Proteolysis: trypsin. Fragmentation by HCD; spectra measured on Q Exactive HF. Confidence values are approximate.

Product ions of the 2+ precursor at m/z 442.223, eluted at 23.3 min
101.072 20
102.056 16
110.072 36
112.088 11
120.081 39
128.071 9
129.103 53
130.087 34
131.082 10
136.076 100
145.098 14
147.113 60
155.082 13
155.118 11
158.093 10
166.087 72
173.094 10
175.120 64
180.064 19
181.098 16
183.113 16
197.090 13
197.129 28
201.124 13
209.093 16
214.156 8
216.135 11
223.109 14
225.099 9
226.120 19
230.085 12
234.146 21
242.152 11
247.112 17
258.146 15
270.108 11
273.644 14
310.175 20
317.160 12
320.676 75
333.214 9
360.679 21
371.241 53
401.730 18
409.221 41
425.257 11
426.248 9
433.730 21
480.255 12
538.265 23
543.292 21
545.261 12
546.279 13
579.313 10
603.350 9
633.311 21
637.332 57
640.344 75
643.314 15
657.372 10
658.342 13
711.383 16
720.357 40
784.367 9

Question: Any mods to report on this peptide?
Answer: Yes. To report: oxidation on M2.

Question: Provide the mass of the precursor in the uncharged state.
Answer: Computed: 882.431 Da. Method: (m/z − 1.00728) × 2.

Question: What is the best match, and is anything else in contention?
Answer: VM(ox)VEAYR 0.99

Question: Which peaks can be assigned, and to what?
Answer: 175.120 = y1+, 409.221 = y3+, 538.265 = y4+, 637.332 = y5+, 784.367 = y6+, 247.112 = b2+, 158.093 = y1-NH3+, 183.113 = b2-CH4SO+, 102.056 = imm(E), 112.088 = imm(R-NH3), 136.076 = imm(Y)

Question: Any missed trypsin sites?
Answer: No site was missed.

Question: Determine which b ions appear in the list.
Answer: b2.

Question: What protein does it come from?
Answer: Golgin subfamily A member 3 (GOLGA3, Q08378), residues 850 to 856.